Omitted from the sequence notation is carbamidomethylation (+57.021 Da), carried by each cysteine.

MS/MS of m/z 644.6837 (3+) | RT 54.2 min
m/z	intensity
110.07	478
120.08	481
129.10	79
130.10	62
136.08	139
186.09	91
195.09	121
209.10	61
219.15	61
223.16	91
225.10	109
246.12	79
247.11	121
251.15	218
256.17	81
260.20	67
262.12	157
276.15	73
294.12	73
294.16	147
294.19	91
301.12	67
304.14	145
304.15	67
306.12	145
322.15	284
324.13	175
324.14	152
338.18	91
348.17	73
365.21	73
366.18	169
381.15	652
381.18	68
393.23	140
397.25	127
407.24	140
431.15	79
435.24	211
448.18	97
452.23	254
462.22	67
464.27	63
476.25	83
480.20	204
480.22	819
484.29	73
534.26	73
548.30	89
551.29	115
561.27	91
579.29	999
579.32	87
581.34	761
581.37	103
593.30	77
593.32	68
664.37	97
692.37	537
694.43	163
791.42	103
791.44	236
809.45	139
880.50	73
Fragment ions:
397.25 → y3 +HLK
484.29 → y4 +S
581.34 → y5 +P
694.43 → y6 +I
809.45 → y7 +D
880.50 → y8 +A
324.13 → b3 +DAH
381.15 → b4 +G
480.22 → b5 +V
579.29 → b6 +V
692.37 → b7 +I
791.44 → b8 +V
306.12 → b3-H2O
462.22 → b5-H2O
561.27 → b6-H2O
452.23 → a5
664.37 → a7
186.09 → int(NA)
195.09 → int(HG)
209.10 → int(AH)
225.10 → int(SH)
256.17 → int(GVV)
262.12 → int(FN)
294.16 → int(HGV)
301.12 → int(NAD)
304.14 → int(PSH-H2O)
322.15 → int(PSH)
393.23 → int(HGVV)
435.24 → int(IPSH)
448.18 → int(FNAD)
110.07 → imm H
120.08 → imm F
Leading candidate: DAHGVVIVFNADIPSHLK
How sure: 0.99
Runners-up: none in contention
PTMs: none | Calculated monoisotopic mass: 1931.0265 Da | Precursor mass error: +1.4 ppm | Share of listed intensity explained: 72% | Backbone bonds with an ion: 12 of 17 | Protein match: Intraflagellar transport protein 22 homolog (Ift22, Q9DAI2) | Position in protein: 80-97 | Protein's organism: Mus musculus | Stretches of unproven order: D1-H3, F9-N10, H16-K18

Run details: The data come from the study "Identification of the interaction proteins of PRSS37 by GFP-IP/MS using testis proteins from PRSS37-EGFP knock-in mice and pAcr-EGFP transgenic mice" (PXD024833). The sample was prepared from Mus musculus. Sample details: material: testis; genotype: PRSS37-EGFP knock-in heterozygous; extract: anti-GFP immunoprecipitation. Enzyme used for proteolysis: trypsin. Recorded on TripleTOF 5600.